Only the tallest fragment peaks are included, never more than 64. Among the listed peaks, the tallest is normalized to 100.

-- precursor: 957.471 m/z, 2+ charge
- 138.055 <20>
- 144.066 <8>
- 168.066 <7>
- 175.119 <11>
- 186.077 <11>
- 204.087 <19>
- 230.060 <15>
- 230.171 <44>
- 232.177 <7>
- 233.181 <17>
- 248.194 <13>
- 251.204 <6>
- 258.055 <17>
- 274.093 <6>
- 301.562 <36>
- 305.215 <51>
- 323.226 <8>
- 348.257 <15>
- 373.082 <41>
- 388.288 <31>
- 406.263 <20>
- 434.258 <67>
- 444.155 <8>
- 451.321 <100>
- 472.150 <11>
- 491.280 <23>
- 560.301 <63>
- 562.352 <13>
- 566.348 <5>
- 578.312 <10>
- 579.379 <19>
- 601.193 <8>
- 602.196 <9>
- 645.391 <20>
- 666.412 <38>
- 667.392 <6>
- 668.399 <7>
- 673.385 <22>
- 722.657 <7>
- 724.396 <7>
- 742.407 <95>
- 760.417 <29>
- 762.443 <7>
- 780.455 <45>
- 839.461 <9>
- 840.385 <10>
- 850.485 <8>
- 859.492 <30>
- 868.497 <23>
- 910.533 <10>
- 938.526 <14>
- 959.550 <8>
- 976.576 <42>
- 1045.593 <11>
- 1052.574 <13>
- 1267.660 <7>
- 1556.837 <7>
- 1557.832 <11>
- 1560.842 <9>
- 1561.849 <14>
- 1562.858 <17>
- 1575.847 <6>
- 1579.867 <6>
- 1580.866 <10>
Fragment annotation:
ion	m/z
y1	451.321
y2	579.379
y3	666.412
y4	780.455
y6	976.576
b1	434.258
b2	491.280
y2-NH3	562.352
y4-H2O	762.443
y6-NH3	959.550
y7-H3PO4	1045.593
b3-H3PO4	560.301
b4-H3PO4	673.385
b5-H3PO4	840.385
a1	406.263
tag ion	305.215
Rank 1: [+304.2071]-EGS[+79.9663]LS[+79.9663]PVNSQK[+304.2071] [secure, 99%]
PTMs: a TMTpro tag on the N-terminus, phosphorylation on S3, phosphorylation on S5 and a TMTpro tag on K11; Molecular formula: C63[13C]14H132N16[15N]4O31P2; Calculated mass: 1912.9194 Da; Matched intensity: 42%; Bond coverage: 7 of 10; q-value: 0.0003; Source protein: E3 ubiquitin-protein ligase HECW1 (Hecw1, Q8K4P8); Observed mass: 1912.927 Da; Order taken from the database: S3-S5, P6-V7

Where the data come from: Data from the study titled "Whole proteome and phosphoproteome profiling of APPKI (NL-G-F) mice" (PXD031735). Source organism: Mus musculus. The peptides result from digestion with trypsin. The mass spectrometer used was Q Exactive HF, with HCD as the fragmentation method.